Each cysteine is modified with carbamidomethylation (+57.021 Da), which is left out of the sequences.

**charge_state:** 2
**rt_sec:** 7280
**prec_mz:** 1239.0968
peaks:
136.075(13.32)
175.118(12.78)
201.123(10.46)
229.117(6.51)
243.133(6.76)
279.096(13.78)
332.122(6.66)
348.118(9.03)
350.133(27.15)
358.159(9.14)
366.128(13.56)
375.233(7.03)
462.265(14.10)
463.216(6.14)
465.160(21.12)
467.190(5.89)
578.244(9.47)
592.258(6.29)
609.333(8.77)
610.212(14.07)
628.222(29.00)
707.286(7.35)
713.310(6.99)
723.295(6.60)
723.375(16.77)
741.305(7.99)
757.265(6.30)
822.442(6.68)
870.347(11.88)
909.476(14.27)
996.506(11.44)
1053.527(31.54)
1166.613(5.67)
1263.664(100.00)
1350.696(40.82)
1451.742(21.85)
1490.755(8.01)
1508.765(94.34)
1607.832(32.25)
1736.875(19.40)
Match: YDSFDIEVGTSPLGSSVNFSSLR
Confidence in the match: almost certain, 99%
Next best: none
Mods: none
Molecular formula: C109H165N27O39
Monoisotopic mass: 2476.1758 Da
Matched intensity: 95%
Bonds covered: 19 of 22
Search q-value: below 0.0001
Precursor neutral mass: 2476.179 Da
Order not shown by the fragments: Y1-D2, F4-D5, S21-L22
Annotated peaks:
1263.66 y12
1508.77 y15
1350.70 y13
1607.83 y16
1053.53 y10
628.22 b5
350.13 int(DSF)
1451.74 y14
465.16 int(DSFD)
1736.88 y17
723.38 y6
909.48 y8
462.27 y4
610.21 b5-H2O
279.10 b2
366.13 b3
136.08 Imm-Y
175.12 y1
870.35 b7
996.51 y9
201.12 int(SL)
358.16 int(DIE)
348.12 b3-H2O
609.33 y5
1490.76 y15-H2O
741.31 b6
375.23 y3
713.31 a6
243.13 int(IE)
822.44 y7
332.12 int(DSF-H2O)
723.30 b6-H2O
229.12 int(DI)
463.22 int(SFDI)
1166.61 y11

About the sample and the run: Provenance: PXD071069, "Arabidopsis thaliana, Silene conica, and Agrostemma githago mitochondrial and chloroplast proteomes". Recorded for this sample: organism: Arabidopsis thaliana; strain: Col-0; material: purified chloroplasts from rosette leaves; time: about 9 weeks after sowing; medium: potting mix, short day (10 h light); extract: PreOmics iST lysis, S-trap tryptic digest. Proteolysis: trypsin. Measured on Q Exactive HF (HCD).